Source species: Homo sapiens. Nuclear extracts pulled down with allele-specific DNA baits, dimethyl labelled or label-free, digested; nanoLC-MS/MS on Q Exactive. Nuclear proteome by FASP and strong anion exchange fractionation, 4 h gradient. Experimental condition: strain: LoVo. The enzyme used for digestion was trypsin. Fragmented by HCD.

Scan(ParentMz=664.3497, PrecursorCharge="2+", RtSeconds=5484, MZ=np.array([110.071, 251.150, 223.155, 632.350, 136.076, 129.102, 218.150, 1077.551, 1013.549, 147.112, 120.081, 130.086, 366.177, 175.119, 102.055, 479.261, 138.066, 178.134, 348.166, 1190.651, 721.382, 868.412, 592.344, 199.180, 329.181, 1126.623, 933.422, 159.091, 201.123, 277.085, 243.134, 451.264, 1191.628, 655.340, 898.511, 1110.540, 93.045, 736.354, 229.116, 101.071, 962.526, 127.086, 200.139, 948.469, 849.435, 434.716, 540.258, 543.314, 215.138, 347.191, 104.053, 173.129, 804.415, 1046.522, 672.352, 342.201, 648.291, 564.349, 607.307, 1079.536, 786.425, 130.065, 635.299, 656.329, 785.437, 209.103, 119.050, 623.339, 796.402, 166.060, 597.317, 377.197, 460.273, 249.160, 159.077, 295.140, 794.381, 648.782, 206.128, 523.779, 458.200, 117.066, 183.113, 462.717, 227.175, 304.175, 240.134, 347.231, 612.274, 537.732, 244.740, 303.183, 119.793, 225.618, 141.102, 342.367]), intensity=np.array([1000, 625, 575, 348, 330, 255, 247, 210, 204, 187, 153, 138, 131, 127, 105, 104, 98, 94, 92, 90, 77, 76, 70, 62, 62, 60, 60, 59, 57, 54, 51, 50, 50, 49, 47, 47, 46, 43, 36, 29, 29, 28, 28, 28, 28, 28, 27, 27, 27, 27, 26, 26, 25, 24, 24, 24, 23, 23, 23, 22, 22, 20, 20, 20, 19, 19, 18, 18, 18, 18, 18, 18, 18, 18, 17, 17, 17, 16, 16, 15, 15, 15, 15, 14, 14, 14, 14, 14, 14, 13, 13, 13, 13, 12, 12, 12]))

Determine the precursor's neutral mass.
First m/z − 1.00728, then × 2: 1326.685 Da.

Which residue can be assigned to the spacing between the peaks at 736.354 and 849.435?
Observed 113.081, residue mass 113.084, matched to leucine or isoleucine (L/I).

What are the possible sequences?
HLDLIEM[Oxidation]LEAK
Match confidence: 0.99
Competing matches: n/a

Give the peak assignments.
102.055 (imm E) | 104.053 (imm M) | 110.071 (imm H) | 129.102 (y1-H2O) | 130.086 (y1-NH3) | 147.112 (y1) | 199.180 (internal LI-CO) | 200.139 (y2-H2O) | 201.123 (y2-NH3) | 215.138 (internal IE-CO) | 218.150 (y2) | 223.155 (a2) | 227.175 (internal LI) | 229.116 (internal LD) | 243.134 (internal IE) | 251.150 (b2) | 277.085 (internal EM[Oxidation]) | 329.181 (y3-H2O) | 342.201 (internal LDL) | 347.191 (y3) | 348.166 (b3-H2O) | 366.177 (b3) | 434.716 (b7++) | 451.264 (a4) | 460.273 (y4) | 479.261 (b4) | 543.314 (y5-CH4SO) | 564.349 (a5) | 592.344 (b5) | 607.307 (y5) | 632.350 (parent-CH4SO++) | 655.340 (parent-H2O++) | 672.352 (y6-CH4SO) | 721.382 (b6) | 736.354 (y6) | 785.437 (y7-CH4SO) | 849.435 (y7) | 868.412 (b7) | 962.526 (y8) | 1013.549 (y9-CH4SO) | 1077.551 (y9) | 1110.540 (b9) | 1190.651 (y10)

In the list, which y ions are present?
y1, y2, y3, y4, y5, y6, y7, y8, y9 and y10.

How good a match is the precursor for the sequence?
Taking 664.3499 as the calculated m/z, the error equals -0.4 ppm.

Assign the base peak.
The peak at m/z 110.071 belongs to imm H, i.e. the immonium ion of histidine.